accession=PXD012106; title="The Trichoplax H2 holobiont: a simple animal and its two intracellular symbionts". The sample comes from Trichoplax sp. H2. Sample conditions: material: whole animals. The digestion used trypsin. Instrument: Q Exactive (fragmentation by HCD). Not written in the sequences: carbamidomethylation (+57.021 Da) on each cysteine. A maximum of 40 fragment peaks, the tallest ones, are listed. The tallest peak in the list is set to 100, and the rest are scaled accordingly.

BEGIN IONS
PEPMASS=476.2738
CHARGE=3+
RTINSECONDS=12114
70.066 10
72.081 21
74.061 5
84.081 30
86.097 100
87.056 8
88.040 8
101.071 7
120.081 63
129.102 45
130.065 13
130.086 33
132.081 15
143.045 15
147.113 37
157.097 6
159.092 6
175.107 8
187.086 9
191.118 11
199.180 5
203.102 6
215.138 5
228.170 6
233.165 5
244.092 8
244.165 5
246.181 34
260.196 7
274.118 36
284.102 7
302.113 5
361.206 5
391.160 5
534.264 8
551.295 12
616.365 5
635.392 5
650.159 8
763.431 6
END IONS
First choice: KPPNNLFDQILK
Reliability: fairly high
Alternative assignments: -
Theoretical neutral mass: 1425.7980 Da; Mass error: +1.1 ppm; Cleavages seen: 5 of 11; Neutral mass: 1425.800 Da; Order taken from the database: K1-N5, D8-I10
Fragment matches: 70.07: immonium P; 74.06: y1^2; 84.08: immonium K-NH3; 86.10: immonium L/I; 87.06: immonium N; 88.04: immonium D; 101.07: immonium Q; 120.08: immonium F; 129.10: y1-H2O; 130.09: y1-NH3; 147.11: y1; 244.09: int. DQ; 260.20: y2; 391.16: int. FDQ; 534.26: b5-NH3; 551.30: b5; 616.37: y5; 763.43: y6